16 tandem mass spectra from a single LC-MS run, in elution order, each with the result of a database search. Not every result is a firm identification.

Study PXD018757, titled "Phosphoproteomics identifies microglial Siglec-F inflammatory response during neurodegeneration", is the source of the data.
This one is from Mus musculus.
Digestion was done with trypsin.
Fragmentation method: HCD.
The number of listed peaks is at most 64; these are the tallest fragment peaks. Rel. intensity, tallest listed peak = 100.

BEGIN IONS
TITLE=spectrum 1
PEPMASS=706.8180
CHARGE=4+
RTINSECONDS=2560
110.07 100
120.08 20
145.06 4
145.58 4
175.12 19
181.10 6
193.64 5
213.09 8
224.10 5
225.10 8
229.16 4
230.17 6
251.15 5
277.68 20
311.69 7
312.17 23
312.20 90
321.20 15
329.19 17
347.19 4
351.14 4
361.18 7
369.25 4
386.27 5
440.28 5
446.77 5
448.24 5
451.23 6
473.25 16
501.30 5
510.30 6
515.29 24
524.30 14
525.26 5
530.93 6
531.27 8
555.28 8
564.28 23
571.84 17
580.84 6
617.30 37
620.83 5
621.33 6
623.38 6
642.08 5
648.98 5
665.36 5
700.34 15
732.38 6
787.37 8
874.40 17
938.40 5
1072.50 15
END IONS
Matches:
- [+229.1629]-RAPS[+79.9663]PTAHLHSGS[+79.9663]PTSSM[+15.9949]GSGSPGR	50%
- [+229.1629]-RAPS[+79.9663]PTAHLHS[+79.9663]GSPTSSM[+15.9949]GSGSPGR	25%
- [+229.1629]-RAPS[+79.9663]PTAHLHSGSPT[+79.9663]SSM[+15.9949]GSGSPGR	15%
Assigned peaks under the best match: 110.07 [imm(H)], 145.06 [internal-SG], 175.12 [y_1+], 193.64 [b_1++], 225.10 [internal-HS], 229.16 [b_2++], 230.17 [cleaved tag], 251.15 [internal-HL], 277.68 [b_3++], 312.17 [y_3-NH3+], 312.20 [b_4-H3PO4++], 329.19 [y_3+], 361.18 [b_4++], 386.27 [b_1+], 440.28 [b_2-NH3+], 446.77 [b_7-H3PO4++], 451.23 [b_6-H2O++], 473.25 [y_5+], 515.29 [b_8-H3PO4++], 555.28 [b_8-H2O++], 564.28 [b_8++], 571.84 [b_9-H3PO4++], 617.30 [y_7+], 620.83 [b_9++], 621.33 [b_9++ isotope], 623.38 [b_4-H3PO4+], 700.34 [y_8-CH4SO+], 787.37 [y_9-CH4SO+], 874.40 [y_10-CH4SO+], 938.40 [y_10+], 1072.50 [y_12-CH4SO+]

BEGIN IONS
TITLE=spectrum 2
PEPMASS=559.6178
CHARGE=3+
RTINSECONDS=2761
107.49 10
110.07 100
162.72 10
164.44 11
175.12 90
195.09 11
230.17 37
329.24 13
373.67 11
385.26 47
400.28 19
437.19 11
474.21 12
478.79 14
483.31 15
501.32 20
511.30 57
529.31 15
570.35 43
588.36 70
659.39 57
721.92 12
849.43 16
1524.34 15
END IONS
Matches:
- [+229.1629]-VATSAASGGHGS[+79.9663]PLR	98%
Assigned peaks: 110.07 [imm(H)], 175.12 [y_1+], 195.09 [internal-GH], 230.17 [cleaved tag], 329.24 [b_1+], 373.67 [y_6++], 385.26 [y_3+], 400.28 [b_2+], 474.21 [y_9++], 483.31 [b_3-H2O+], 501.32 [b_3+], 511.30 [y_5-H3PO4+], 570.35 [b_4-H2O+], 588.36 [b_4+], 659.39 [b_5+], 849.43 [y_9-H3PO4+]

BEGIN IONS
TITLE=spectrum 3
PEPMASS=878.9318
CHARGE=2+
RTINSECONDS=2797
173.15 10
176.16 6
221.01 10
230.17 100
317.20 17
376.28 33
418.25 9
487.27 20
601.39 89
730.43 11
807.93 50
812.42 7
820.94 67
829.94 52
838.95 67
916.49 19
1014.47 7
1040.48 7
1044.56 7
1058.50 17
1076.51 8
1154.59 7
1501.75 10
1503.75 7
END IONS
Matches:
- [+229.1629]-STS[+79.9663]QQGEEPQK[+229.1629]	98%
Assigned peaks: 230.17 [cleaved tag], 317.20 [b_1+], 376.28 [y_1+], 418.25 [b_2+], 487.27 [b_3-H3PO4+], 601.39 [y_3+], 730.43 [y_4+], 829.94 [prec-H3PO4++], 916.49 [y_6+], 1044.56 [y_7+], 1058.50 [b_8-H3PO4+]

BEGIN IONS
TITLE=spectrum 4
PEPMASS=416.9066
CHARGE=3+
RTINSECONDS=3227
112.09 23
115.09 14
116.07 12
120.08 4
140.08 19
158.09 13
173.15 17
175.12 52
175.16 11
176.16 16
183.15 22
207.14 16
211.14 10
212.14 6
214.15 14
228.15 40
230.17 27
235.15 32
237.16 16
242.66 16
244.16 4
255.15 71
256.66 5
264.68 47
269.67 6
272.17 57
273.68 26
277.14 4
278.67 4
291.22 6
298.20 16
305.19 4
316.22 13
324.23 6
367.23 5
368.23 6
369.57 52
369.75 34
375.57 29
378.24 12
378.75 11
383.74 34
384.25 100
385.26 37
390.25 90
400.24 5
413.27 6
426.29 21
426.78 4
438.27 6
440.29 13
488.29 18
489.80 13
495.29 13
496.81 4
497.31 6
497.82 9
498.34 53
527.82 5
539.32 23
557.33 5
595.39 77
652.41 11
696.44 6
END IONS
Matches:
- [+229.1629]-S[+79.9663]RTPLLPR	98%
Assigned peaks: 112.09 [imm(R-NH3)], 158.09 [y_1-NH3+], 175.12 [y_1+], 183.15 [internal-PL-CO], 211.14 [internal-PL], 228.15 [b_2-H3PO4++], 230.17 [cleaved tag], 255.15 [y_2-NH3+], 272.17 [y_2+], 277.14 [b_2++], 278.67 [b_3-H3PO4++], 298.20 [y_5++], 324.23 [internal-PLL], 368.23 [y_3-NH3+], 383.74 [b_5-H3PO4++], 384.25 [prec-H3PO4+++], 385.26 [y_3+], 426.78 [y_7++], 440.29 [b_6-H3PO4++], 498.34 [y_4+], 595.39 [y_5+], 696.44 [y_6+]

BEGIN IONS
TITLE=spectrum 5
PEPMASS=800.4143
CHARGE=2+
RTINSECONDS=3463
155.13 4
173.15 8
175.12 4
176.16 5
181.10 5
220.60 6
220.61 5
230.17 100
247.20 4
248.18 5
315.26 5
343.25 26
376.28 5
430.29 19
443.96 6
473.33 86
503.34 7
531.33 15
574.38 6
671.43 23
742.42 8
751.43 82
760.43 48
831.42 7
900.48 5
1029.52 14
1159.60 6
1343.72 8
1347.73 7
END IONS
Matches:
- [+229.1629]-LSTAS[+79.9663]C[+57.0215]PTPK[+229.1629]	98%
Assigned peaks: 230.17 [cleaved tag], 315.26 [a_1+], 343.25 [b_1+], 376.28 [y_1+], 430.29 [b_2+], 473.33 [y_2+], 503.34 [a_3+], 531.33 [b_3+], 574.38 [y_3+], 671.43 [y_4+], 751.43 [prec-H3PO4++], 831.42 [b_6-H3PO4+], 900.48 [y_6-H3PO4+], 1029.52 [b_8-H3PO4+], 1159.60 [y_9-H3PO4+]

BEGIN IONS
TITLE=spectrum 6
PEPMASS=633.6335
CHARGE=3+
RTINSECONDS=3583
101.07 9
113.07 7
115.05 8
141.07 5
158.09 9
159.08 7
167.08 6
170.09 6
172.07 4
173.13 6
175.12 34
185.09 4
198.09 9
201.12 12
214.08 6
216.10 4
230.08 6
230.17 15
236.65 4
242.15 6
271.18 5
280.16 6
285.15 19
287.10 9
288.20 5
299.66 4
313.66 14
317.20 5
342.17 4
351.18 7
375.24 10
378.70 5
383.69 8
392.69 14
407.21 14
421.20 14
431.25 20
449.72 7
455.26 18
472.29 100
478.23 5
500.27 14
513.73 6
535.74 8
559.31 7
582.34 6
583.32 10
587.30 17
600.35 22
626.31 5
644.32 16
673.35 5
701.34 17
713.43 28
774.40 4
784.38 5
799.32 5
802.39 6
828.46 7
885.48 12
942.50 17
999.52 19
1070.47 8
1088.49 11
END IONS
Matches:
- [+229.1629]-SNSS[+79.9663]GGTGGGDLQPSLR	50%
- [+229.1629]-SNS[+79.9663]SGGTGGGDLQPSLR	45%
Assigned peaks under the best match: 101.07 [imm(Q)], 115.05 [internal-GG], 141.07 [internal-GT-H2O], 158.09 [y_1-NH3+], 159.08 [internal-GT], 167.08 [internal-PS-H2O], 172.07 [internal-GGG], 173.13 [internal-SL-CO], 175.12 [y_1+], 185.09 [internal-PS], 198.09 [internal-GGT-H2O], 201.12 [internal-SL], 216.10 [internal-GGT], 230.08 [internal-GGD], 230.17 [cleaved tag], 236.65 [y_4++], 242.15 [internal-LQ], 271.18 [y_2-NH3+], 287.10 [internal-GGGD], 288.20 [y_2+], 317.20 [b_1+], 375.24 [y_3+], 431.25 [b_2+], 455.26 [y_4-NH3+], 472.29 [y_4+], 500.27 [y_10++], 582.34 [y_5-H2O+], 583.32 [y_5-NH3+], 587.30 [b_4-H3PO4+], 600.35 [y_5+], 644.32 [b_5-H3PO4+], 701.34 [b_6-H3PO4+], 713.43 [y_6+], 799.32 [b_6+], 802.39 [b_7-H3PO4+], 828.46 [y_7+], 885.48 [y_8+], 942.50 [y_9+], 999.52 [y_10+], 1088.49 [b_11-H3PO4+]

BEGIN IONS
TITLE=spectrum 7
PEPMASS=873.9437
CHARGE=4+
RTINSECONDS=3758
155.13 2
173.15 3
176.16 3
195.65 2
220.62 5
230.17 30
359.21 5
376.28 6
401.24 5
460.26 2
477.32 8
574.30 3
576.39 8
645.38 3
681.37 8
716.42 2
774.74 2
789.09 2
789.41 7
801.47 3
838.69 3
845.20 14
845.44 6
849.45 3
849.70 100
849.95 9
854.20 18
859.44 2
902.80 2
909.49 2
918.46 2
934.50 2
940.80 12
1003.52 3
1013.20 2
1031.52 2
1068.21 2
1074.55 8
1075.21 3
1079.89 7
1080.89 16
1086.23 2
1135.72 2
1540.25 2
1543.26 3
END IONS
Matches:
- [+229.1629]-ETNVSK[+229.1629]EDTDQEEK[+229.1629]AS[+79.9663]NEDVTK[+229.1629]	99%
Assigned peaks: 230.17 [cleaved tag], 359.21 [b_1+], 376.28 [y_1+], 460.26 [b_2+], 477.32 [y_2+], 574.30 [b_3+], 576.39 [y_3+], 681.37 [b_8++], 716.42 [y_9-H3PO4++], 789.41 [b_10++], 849.45 [prec-H3PO4++++], 909.49 [y_12-H3PO4++], 934.50 [y_6+], 940.80 [y_18+++], 1003.52 [y_7-H3PO4+]

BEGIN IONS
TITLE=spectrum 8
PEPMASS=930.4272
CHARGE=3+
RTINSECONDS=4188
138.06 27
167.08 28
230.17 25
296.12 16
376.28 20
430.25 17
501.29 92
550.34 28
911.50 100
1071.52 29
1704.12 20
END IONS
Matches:
- [+229.1629]-EAAPDTGAEPS[+79.9663]PEDSDPTYSSK[+229.1629]	70%
- [+229.1629]-EAAPDTGAEPSPEDS[+79.9663]DPTYSSK[+229.1629]	15%
Assigned peaks under the best match: 230.17 [cleaved tag], 376.28 [y_1+], 430.25 [b_2+], 501.29 [b_3+], 550.34 [y_3+], 911.50 [y_6+], 1071.52 [b_9+]

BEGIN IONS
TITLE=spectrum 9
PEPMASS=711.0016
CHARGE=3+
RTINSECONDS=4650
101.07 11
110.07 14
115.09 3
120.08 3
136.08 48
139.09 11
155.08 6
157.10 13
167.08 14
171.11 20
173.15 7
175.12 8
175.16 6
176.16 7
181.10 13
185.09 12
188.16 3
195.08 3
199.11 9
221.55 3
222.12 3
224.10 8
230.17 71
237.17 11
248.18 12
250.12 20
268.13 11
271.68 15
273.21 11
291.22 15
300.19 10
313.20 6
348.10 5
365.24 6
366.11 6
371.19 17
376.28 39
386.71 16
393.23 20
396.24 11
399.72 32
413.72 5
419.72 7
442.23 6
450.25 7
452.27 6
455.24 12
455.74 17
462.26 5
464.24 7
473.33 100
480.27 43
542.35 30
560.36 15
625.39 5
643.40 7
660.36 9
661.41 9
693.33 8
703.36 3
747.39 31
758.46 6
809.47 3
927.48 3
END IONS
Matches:
- [+229.1629]-YSPTS[+79.9663]PTYS[+79.9663]PTSPK[+229.1629]	60%
- [+229.1629]-YSPT[+79.9663]SPTYS[+79.9663]PTSPK[+229.1629]	15%
- [+229.1629]-YSPTS[+79.9663]PT[+79.9663]YSPTSPK[+229.1629]	10%
Assigned peaks under the best match: 136.08 [imm(Y)], 157.10 [internal-SP-CO], 167.08 [internal-SP-H2O], 171.11 [internal-PT-CO], 181.10 [internal-PT-H2O], 185.09 [internal-SP], 199.11 [internal-PT], 230.17 [cleaved tag], 237.17 [y_2++], 271.68 [y_3-H2O++], 348.10 [internal-PTS[+79.9663]-H2O], 365.24 [a_1+], 366.11 [internal-PTS[+79.9663]], 376.28 [y_1+], 393.23 [b_1+], 452.27 [a_2+], 462.26 [b_2-H2O+], 473.33 [y_2+], 480.27 [b_2+], 542.35 [y_3-H2O+], 560.36 [y_3+], 643.40 [y_4-H2O+], 660.36 [b_4-H2O+], 661.41 [y_4+], 747.39 [b_5-H3PO4+], 758.46 [y_5+]

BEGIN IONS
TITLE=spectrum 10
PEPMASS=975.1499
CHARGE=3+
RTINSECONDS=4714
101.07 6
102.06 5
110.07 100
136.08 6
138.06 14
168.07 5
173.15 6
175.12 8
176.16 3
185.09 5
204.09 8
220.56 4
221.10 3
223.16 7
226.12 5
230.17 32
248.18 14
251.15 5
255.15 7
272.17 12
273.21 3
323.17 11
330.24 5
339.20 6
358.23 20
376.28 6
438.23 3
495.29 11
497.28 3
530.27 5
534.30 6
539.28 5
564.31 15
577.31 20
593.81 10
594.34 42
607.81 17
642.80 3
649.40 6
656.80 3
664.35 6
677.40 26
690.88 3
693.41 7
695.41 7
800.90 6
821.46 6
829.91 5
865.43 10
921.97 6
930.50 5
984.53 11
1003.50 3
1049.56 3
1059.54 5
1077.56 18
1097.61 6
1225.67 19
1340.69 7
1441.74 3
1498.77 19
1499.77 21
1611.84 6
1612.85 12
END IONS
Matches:
- [+229.1629]-QHS[+79.9663]LPSSEHLGTDGALYQVPPQPR	60%
- [+229.1629]-QHSLPS[+79.9663]SEHLGTDGALYQVPPQPR	20%
- [+229.1629]-QHSLPSS[+79.9663]EHLGTDGALYQVPPQPR	20%
Assigned peaks under the best match: 101.07 [imm(Q)], 102.06 [imm(E)], 110.07 [imm(H)], 136.08 [imm(Y)], 175.12 [y_1+], 185.09 [internal-PS], 223.16 [internal-HL-CO], 226.12 [internal-PQ], 230.17 [cleaved tag], 251.15 [internal-HL], 255.15 [y_2-NH3+], 272.17 [y_2+], 323.17 [internal-PPQ], 330.24 [a_1+], 339.20 [b_4-H3PO4++], 358.23 [b_1+], 495.29 [b_2+], 497.28 [y_4+], 539.28 [b_8-H3PO4++], 564.31 [b_3-H3PO4+], 577.31 [y_5-NH3+], 594.34 [y_5+], 607.81 [b_9-H3PO4++], 656.80 [b_9++], 664.35 [b_10-H3PO4++], 677.40 [b_4-H3PO4+], 693.41 [y_6+], 800.90 [b_13-H3PO4++], 821.46 [y_7+], 984.53 [y_8+], 1077.56 [b_8-H3PO4+], 1097.61 [y_9+], 1225.67 [y_11+], 1340.69 [y_12+], 1441.74 [y_13+], 1498.77 [y_14+], 1499.77 [y_14+ isotope], 1611.84 [y_15+], 1612.85 [y_15+ isotope]

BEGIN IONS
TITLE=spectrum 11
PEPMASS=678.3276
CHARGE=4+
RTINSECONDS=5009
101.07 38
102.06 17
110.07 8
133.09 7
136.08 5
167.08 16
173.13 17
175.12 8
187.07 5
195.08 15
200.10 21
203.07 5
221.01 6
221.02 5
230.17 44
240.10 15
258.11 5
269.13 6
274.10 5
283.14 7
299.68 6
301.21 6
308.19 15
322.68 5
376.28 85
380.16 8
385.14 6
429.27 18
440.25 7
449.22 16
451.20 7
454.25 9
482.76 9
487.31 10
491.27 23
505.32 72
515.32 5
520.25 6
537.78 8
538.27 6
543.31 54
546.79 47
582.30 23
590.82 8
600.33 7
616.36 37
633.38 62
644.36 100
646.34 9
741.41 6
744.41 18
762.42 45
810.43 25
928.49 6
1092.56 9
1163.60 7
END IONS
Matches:
- [+229.1629]-EREMQQLM[+15.9949]S[+79.9663]QPQHEQEK[+229.1629]	50%
- [+229.1629]-EREM[+15.9949]QQLMS[+79.9663]QPQHEQEK[+229.1629]	40%
Assigned peaks under the best match: 101.07 [imm(Q)], 102.06 [imm(E)], 110.07 [imm(H)], 230.17 [cleaved tag], 240.10 [internal-EQ-H2O], 258.11 [internal-EQ], 308.19 [y_3-H2O++], 322.68 [b_3++], 376.28 [y_1+], 487.31 [y_2-H2O+], 505.32 [y_2+], 515.32 [b_2+], 616.36 [a_3+], 633.38 [y_3+], 644.36 [b_3+], 744.41 [y_4-H2O+], 762.42 [y_4+]

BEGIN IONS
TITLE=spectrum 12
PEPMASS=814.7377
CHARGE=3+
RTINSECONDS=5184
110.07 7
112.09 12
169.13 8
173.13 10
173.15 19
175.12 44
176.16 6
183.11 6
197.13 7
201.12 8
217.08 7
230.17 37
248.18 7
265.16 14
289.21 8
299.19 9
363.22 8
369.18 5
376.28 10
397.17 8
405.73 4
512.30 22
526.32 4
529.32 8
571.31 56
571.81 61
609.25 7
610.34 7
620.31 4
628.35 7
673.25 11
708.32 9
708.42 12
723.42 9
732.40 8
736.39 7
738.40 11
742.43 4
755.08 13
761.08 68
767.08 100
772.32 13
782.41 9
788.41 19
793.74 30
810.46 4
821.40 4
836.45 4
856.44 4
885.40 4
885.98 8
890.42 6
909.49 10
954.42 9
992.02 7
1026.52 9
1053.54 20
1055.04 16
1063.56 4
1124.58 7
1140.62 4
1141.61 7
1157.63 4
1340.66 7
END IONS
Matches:
- [+229.1629]-S[+79.9663]M[+15.9949]EVLSITDAGSGGSPVPTRR	90%
Assigned peaks: 112.09 [imm(R-NH3)], 175.12 [y_1+], 230.17 [cleaved tag], 265.16 [y_4++], 363.22 [y_6++], 369.18 [a_1+], 397.17 [b_1+], 512.30 [y_4-NH3+], 529.32 [y_4+], 571.31 [y_12++], 571.81 [y_12++ isotope], 609.25 [b_3-CH4SO+], 620.31 [y_13-NH3++], 673.25 [b_3+], 708.32 [b_4-CH4SO+], 708.42 [y_6-NH3+], 772.32 [b_4+], 821.40 [b_5-CH4SO+], 885.40 [b_5+], 909.49 [y_9-NH3+], 954.42 [b_6-H2O+], 1053.54 [y_11-NH3+], 1124.58 [y_12-NH3+], 1141.61 [y_12+], 1340.66 [y_14-NH3+]

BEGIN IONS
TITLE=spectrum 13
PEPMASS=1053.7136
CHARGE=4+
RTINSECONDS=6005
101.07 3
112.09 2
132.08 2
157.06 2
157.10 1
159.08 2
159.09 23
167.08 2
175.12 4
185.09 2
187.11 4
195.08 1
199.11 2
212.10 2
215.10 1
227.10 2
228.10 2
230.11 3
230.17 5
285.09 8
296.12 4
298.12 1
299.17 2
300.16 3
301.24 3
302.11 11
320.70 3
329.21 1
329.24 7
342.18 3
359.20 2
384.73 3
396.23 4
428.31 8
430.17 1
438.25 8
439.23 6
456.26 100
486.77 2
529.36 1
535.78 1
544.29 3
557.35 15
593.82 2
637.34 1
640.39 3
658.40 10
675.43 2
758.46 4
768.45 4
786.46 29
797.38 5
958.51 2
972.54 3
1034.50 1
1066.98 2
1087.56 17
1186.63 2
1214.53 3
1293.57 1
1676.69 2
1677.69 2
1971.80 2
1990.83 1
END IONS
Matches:
- [+229.1629]-VVETQWDVSSAAS[+79.9663]PESPEEC[+57.0215]ARPEEPAS[+79.9663]PEDPPSR	35%
- [+229.1629]-VVETQWDVSSAASPES[+79.9663]PEEC[+57.0215]ARPEEPAS[+79.9663]PEDPPSR	30%
- [+229.1629]-VVETQWDVSS[+79.9663]AASPESPEEC[+57.0215]ARPEEPAS[+79.9663]PEDPPSR	10%
- [+229.1629]-VVETQWDVSSAAS[+79.9663]PES[+79.9663]PEEC[+57.0215]ARPEEPASPEDPPSR	5%
Assigned peaks under the best match: 101.07 [imm(Q)], 112.09 [imm(R-NH3)], 157.10 [internal-SP-CO], 159.08 [internal-SA], 159.09 [imm(W)], 167.08 [internal-SP-H2O], 175.12 [y_1+], 185.09 [internal-SP], 187.11 [internal-VS], 199.11 [internal-PE-CO], 212.10 [internal-TQ-H2O], 215.10 [internal-DV], 227.10 [internal-PE], 230.11 [internal-TQ], 230.17 [cleaved tag], 301.24 [a_1+], 302.11 [internal-WD], 329.24 [b_1+], 342.18 [y_3-NH3+], 359.20 [y_3+], 428.31 [b_2+], 430.17 [internal-QWD], 438.25 [y_4-H2O+], 439.23 [y_4-NH3+], 456.26 [y_4+], 529.36 [a_3+], 557.35 [b_3+], 640.39 [b_4-H2O+], 658.40 [b_4+], 758.46 [a_5+], 768.45 [b_5-H2O+], 786.46 [b_5+], 797.38 [y_7+], 972.54 [b_6+], 1034.50 [y_10-H3PO4+], 1087.56 [b_7+], 1186.63 [b_8+]

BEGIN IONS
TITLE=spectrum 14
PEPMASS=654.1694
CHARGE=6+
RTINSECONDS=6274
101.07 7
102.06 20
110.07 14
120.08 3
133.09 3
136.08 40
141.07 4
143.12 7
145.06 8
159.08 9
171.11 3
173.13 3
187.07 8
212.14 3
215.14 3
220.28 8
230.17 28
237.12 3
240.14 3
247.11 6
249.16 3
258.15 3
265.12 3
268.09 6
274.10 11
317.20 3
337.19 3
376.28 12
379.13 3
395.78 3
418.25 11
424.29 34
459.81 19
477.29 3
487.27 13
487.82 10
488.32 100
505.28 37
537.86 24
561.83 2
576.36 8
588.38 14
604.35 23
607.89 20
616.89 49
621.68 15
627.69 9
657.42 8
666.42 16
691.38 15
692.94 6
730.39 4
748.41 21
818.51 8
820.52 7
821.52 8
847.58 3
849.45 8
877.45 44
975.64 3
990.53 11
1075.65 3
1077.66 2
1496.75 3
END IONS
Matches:
- [+229.1629]-STSVSGEIYTLEHNDGSQSDTAVGT[+79.9663]VGAGGK[+229.1629]K[+229.1629]	55%
- [+229.1629]-STSVSGEIYTLEHNDGS[+79.9663]QSDTAVGTVGAGGK[+229.1629]K[+229.1629]	15%
- [+229.1629]-STSVSGEIYTLEHNDGSQS[+79.9663]DTAVGTVGAGGK[+229.1629]K[+229.1629]	15%
- [+229.1629]-STSVSGEIYTLEHNDGSQSDT[+79.9663]AVGTVGAGGK[+229.1629]K[+229.1629]	5%
Assigned peaks under the best match: 101.07 [imm(Q)], 102.06 [imm(E)], 110.07 [imm(H)], 136.08 [imm(Y)], 143.12 [internal-AV-CO], 145.06 [internal-SG], 159.08 [internal-GE-CO], 171.11 [internal-AV], 187.07 [internal-GE], 215.14 [internal-TL], 230.17 [cleaved tag], 237.12 [internal-YT-CO], 247.11 [internal-YT-H2O], 265.12 [internal-YT], 274.10 [internal-SGE], 317.20 [b_1+], 376.28 [y_1+], 395.78 [y_3++], 418.25 [b_2+], 424.29 [y_4++], 459.81 [y_5++], 477.29 [a_3+], 487.27 [b_3-H2O+], 488.32 [y_6++], 505.28 [b_3+], 537.86 [y_7++], 576.36 [a_4+], 604.35 [b_4+], 607.89 [y_9-H3PO4++], 657.42 [y_10-H3PO4++], 691.38 [b_5+], 692.94 [y_11-H3PO4++], 730.39 [b_6-H2O+], 748.41 [b_6+], 847.58 [y_4+], 849.45 [a_7+], 877.45 [b_7+], 975.64 [y_6+], 990.53 [b_8+]

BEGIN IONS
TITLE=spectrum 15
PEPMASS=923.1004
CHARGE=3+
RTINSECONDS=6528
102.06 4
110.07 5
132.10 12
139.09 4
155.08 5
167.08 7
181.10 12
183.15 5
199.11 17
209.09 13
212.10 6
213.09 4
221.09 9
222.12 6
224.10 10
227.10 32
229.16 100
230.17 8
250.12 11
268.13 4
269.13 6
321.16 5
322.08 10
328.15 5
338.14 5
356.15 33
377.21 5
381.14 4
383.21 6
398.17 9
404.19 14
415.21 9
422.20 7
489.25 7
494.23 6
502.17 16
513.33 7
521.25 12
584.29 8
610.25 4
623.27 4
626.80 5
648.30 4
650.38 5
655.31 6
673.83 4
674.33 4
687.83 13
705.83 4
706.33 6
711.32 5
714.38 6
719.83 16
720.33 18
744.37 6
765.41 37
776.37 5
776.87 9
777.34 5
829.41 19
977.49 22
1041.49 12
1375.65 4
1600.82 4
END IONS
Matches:
- [+229.1629]-M[+15.9949]LSHDPDPNGELLPGS[+79.9663]PTPEEPI	60%
- [+229.1629]-M[+15.9949]LSHDPDPNGELLPGSPT[+79.9663]PEEPI	35%
Assigned peaks under the best match: 102.06 [imm(E)], 110.07 [imm(H)], 132.10 [y_1+], 229.16 [y_2+], 230.17 [cleaved tag], 269.13 [internal-PNG], 322.08 [internal-PGS[+79.9663]], 328.15 [internal-TPE], 338.14 [internal-PEE-H2O], 356.15 [internal-PEE], 377.21 [b_1+], 398.17 [internal-PNGE], 415.21 [b_5++], 513.33 [b_3-CH4SO+], 521.25 [b_7++], 584.29 [y_5+], 610.25 [internal-PDPNGE], 626.80 [b_9++], 650.38 [b_4-CH4SO+], 655.31 [b_10++], 711.32 [b_11-NH3++], 714.38 [b_4+], 719.83 [b_11++], 720.33 [b_11++ isotope], 765.41 [b_5-CH4SO+], 776.37 [b_12++], 776.87 [b_12++ isotope], 829.41 [b_5+], 977.49 [b_7-CH4SO+], 1041.49 [b_7+], 1600.82 [b_13-CH4SO+]

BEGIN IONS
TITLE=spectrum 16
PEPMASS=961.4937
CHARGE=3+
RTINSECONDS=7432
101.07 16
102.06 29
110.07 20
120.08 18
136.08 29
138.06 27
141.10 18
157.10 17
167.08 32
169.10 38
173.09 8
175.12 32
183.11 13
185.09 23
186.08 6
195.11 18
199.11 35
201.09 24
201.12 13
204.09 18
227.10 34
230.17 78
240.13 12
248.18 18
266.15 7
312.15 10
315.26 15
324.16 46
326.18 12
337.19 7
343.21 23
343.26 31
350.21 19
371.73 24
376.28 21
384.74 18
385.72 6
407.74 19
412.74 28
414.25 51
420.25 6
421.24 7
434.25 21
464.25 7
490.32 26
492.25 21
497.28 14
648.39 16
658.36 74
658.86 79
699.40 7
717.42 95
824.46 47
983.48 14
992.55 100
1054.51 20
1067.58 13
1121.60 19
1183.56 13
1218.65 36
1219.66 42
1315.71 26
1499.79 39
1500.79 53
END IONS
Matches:
- [+229.1629]-LFGTS[+79.9663]PAAEVTPSPPEPAPALEAPAR	98%
Assigned peaks: 102.06 [imm(E)], 120.08 [imm(F)], 141.10 [internal-PA-CO], 157.10 [internal-PS-CO], 167.08 [internal-PS-H2O], 169.10 [internal-PA], 173.09 [internal-AE-CO], 175.12 [y_1+], 183.11 [internal-VT-H2O], 185.09 [internal-PS], 195.11 [internal-PP], 199.11 [internal-TP], 201.09 [internal-AE], 201.12 [internal-VT], 227.10 [internal-PE], 230.17 [cleaved tag], 240.13 [internal-PAA], 266.15 [internal-PAP], 315.26 [a_1+], 324.16 [internal-PPE], 326.18 [y_3-NH3+], 337.19 [internal-PAPA], 343.21 [y_3+], 343.26 [b_1+], 412.74 [y_8++], 414.25 [y_4+], 490.32 [b_2+], 492.25 [internal-PPEPA], 648.39 [b_4+], 658.36 [y_13++], 658.86 [y_13++ isotope], 717.42 [b_5-H3PO4+], 824.46 [y_8+], 983.48 [b_7+], 992.55 [y_10+], 1054.51 [b_8+], 1121.60 [y_11+], 1183.56 [b_9+], 1218.65 [y_12+], 1219.66 [y_12+ isotope], 1315.71 [y_13+], 1499.79 [y_15+], 1500.79 [y_15+ isotope]